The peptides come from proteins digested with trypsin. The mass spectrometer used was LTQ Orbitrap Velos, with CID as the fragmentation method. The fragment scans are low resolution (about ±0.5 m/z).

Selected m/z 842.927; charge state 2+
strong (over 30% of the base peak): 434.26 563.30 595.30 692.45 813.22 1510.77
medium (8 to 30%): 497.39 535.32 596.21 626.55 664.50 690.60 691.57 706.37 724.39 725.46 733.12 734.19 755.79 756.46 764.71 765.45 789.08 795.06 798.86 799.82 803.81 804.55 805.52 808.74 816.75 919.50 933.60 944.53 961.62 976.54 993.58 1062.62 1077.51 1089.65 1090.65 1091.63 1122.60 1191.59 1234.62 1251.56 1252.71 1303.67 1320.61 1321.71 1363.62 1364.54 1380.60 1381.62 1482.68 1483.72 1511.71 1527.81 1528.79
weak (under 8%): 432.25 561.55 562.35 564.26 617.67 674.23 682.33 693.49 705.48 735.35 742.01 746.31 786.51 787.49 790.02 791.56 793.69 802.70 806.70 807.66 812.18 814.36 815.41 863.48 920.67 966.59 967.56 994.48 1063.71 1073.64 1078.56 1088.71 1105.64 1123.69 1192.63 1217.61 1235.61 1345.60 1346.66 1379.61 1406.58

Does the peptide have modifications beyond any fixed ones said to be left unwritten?
Yes. To be listed: an iTRAQ 8-plex tag on the N-terminus.

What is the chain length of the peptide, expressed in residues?
The peptide is 10 residues long.

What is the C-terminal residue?
The residue is arginine (R).

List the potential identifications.
(itraq8)-EEELREYQER
Est. probability: 0.99

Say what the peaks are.
- y4+, 595.30
- b1+, 434.26
- b9+, 1510.77
- b3+, 692.45
- b2+, 563.30
- b8++, 691.57
- b9+ iso1, 1511.71
- y5+, 724.39
- a6+, 1062.62
- y9++, 626.55
- b6+, 1090.65
- y7+, 993.58
- y5-H2O+, 706.37
- y4+ iso1, 596.21
- y9+, 1251.56
- b8+, 1381.62
- b5+, 961.62
- a5+, 933.60
- y5+ iso1, 725.46
- y7-NH3+, 976.54
- b4+, 805.52
- b6+ iso1, 1091.63
- y7++, 497.39
- y9-NH3+, 1234.62
- y8+, 1122.60
- y9+ iso1, 1252.71
- b5-NH3+, 944.53
- a2+, 535.32
- b3+ iso1, 693.49
- b4+ iso1, 806.70
- y3+, 432.25
- y7+ iso1, 994.48
- b4-H2O+, 787.49
- y8-NH3+, 1105.64
- b6-NH3+, 1073.64
- y6-NH3+, 863.48
- y8+ iso1, 1123.69
- b2+ iso1, 564.26

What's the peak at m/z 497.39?
The annotation at m/z 497.39 is y7++, which stands for the last 7 residues (LREYQER), charge 2+.

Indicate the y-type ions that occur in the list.
y3, y4, y5, y7, y8 and y9.

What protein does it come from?
Eukaryotic translation initiation factor 3 subunit A (Eif3a, Q1JU68, Rattus norvegicus), residues 838 to 847.

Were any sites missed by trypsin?
1 missed, following R5.